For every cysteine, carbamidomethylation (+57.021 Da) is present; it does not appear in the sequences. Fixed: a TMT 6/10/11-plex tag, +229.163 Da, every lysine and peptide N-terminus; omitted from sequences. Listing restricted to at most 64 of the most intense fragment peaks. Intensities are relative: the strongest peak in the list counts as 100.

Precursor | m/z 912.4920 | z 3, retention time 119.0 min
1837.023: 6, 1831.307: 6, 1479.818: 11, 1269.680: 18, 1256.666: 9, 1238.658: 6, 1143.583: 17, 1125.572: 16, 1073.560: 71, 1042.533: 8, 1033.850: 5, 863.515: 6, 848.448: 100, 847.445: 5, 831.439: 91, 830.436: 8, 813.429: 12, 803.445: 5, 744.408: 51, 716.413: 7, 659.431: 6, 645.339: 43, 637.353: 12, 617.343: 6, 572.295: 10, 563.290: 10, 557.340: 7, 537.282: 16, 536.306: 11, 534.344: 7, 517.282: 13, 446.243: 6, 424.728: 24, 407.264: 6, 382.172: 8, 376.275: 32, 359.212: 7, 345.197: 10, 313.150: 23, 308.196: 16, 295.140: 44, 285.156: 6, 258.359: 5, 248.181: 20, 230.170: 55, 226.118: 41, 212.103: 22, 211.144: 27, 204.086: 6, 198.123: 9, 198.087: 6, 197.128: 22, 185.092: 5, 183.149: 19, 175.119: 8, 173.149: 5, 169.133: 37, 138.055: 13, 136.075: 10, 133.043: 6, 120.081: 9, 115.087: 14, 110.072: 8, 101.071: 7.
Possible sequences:
1. ESAQVSPNTIPLPVPQPNTCK (probable, 90%)
Modified residues: only the fixed ones; Molecular formula: C114[13C]8H201N29[15N]2O37S; Calculated monoisotopic mass: 2734.4729 Da; Backbone bonds with an ion: 15 of 20; From protein: Fibulin-2 (Fbln2, P37889); Location: 654-674; Cleavage: one end was not made by the enzyme
Ion assignments: 101.071 [imm Q]; 133.043 [imm C(cam)]; 169.133 [internal PV-28]; 183.149 [internal IP-28]; 185.092 [internal SP]; 197.128 [internal PV]; 198.123 [internal PQ-28]; 211.144 [internal IP]; 212.103 [internal PN]; 226.118 [internal PQ]; 230.170 [whole tag]; 295.140 [internal PNT-18]; 308.196 [internal PLP]; 313.150 [internal PNT]; 359.212 [b1]; 376.275 [y1]; 407.264 [internal PLPV]; 424.728 [y5(2+)]; 446.243 [b2]; 517.282 [b3]; 536.306 [y2]; 537.282 [y7(2+)]; 617.343 [a4]; 637.353 [y3]; 645.339 [b4]; 716.413 [a5]; 744.408 [b5]; 803.445 [a6]; 813.429 [b6-18]; 830.436 [y5-18]; 831.439 [b6]; 848.448 [y5]; 1042.533 [b8]; 1073.560 [y7]; 1125.572 [b9-18]; 1143.583 [b9]; 1238.658 [b10-18]; 1256.666 [b10]; 1269.680 [y9]; 1479.818 [y11]

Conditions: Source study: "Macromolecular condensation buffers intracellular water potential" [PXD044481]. The material is from Mus musculus. Sample conditions: material: primary lung fibroblasts; tmt channels: control, hypoosmotic, hyperosmotic, low temperature, high temperature (duplicates) mixed in one run. Proteins were subjected to digestion with trypsin. Acquisition details: instrument Q Exactive, fragmentation HCD.